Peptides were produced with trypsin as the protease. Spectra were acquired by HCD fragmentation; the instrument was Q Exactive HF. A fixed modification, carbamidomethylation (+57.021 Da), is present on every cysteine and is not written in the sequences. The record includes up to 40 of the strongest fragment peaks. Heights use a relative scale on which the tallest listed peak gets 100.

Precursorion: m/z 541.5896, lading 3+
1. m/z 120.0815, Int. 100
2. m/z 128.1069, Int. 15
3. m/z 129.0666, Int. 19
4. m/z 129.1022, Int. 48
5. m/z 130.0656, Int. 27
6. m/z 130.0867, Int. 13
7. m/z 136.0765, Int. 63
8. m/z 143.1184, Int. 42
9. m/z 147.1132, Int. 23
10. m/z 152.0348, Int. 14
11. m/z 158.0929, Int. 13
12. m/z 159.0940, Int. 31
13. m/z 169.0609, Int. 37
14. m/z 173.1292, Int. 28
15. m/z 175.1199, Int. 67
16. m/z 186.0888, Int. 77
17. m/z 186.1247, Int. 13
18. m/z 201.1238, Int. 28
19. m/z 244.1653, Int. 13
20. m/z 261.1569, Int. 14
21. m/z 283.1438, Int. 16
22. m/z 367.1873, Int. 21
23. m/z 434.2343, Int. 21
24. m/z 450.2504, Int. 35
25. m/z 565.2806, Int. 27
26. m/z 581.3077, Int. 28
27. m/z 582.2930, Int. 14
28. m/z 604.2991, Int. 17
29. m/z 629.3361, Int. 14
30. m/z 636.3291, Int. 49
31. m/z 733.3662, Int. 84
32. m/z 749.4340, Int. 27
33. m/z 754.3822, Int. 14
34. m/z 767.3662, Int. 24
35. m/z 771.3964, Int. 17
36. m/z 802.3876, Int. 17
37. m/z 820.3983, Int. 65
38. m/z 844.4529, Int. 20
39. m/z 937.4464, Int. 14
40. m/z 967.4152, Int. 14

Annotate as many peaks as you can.
175.1199: y_1 +R, 450.2504: y_3 +FQ, 565.2806: y_4 +D, 283.1438: y_4++, 733.3662: y_6 +PA, 367.1873: y_6++, 820.3983: y_7 +S, 186.0888: b_2 +GQ, 802.3876: y_7-H2O, 169.0609: b_2-NH3, 158.0929: a_2, 120.0815: immonium F, 159.0940: immonium W

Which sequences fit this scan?
1. GQLGNWM[Oxidation]SPADFQR 99%

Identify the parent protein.
Phosphoenolpyruvate carboxykinase [GTP], mitochondrial (PCK2, Q16822), residues 129 to 142.

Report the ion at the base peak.
The ion observed at m/z 120.0815 is immonium F. It represents the immonium ion of phenylalanine.

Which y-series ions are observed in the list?
y1, y3, y4, y6 and y7.